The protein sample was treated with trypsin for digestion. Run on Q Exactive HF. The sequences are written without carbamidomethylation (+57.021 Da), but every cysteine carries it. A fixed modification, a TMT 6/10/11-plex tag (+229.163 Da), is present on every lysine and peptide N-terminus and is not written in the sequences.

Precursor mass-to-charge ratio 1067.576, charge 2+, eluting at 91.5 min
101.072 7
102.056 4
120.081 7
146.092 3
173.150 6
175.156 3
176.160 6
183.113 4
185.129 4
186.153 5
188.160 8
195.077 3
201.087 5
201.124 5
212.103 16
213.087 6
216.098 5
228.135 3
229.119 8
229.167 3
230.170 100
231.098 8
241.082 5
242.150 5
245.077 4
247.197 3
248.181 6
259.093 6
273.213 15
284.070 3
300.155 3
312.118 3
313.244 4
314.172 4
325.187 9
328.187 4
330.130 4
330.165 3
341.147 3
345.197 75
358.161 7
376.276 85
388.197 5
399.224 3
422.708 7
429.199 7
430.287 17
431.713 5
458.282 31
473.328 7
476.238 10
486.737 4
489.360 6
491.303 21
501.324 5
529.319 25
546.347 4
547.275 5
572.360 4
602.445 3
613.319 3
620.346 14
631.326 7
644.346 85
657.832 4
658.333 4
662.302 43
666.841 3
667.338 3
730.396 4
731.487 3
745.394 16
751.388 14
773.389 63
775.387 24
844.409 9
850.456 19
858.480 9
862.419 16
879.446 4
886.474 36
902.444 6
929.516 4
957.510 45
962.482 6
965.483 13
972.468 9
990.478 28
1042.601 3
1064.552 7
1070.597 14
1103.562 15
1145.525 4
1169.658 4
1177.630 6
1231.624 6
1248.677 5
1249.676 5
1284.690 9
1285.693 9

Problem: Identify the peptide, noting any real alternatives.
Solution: DLADELALVDVMEDK [almost certain, 99%]

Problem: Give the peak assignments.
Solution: imm E at 102.056, internal LA at 185.129, intact tag at 230.170, internal DE at 245.077, internal LAD at 300.155, internal ELA at 314.172, internal LVD at 328.187, b1 at 345.197, internal DEL at 358.161, y1 at 376.276, internal ALVD at 399.224, internal LADE at 429.199, a2 at 430.287, b2 at 458.282, y2 at 491.303, a3 at 501.324, b3 at 529.319, y3 at 620.346, b4 at 644.346, a5 at 745.394, y4 at 751.388, b5 at 773.389, y5 at 850.456, a6 at 858.480, b6 at 886.474, a7 at 929.516, b7 at 957.510, y6 at 965.483, a8 at 1042.601, y7 at 1064.552, b8 at 1070.597, b9 at 1169.658, y8 at 1177.630, y9 at 1248.677, y9 isotope at 1249.676, b10 at 1284.690, b10 isotope at 1285.693

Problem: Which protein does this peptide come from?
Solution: L-lactate dehydrogenase A chain (Ldha, P06151), residues 43 to 57.

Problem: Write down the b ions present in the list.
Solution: b1, b2, b3, b4, b5, b6, b7, b8, b9 and b10.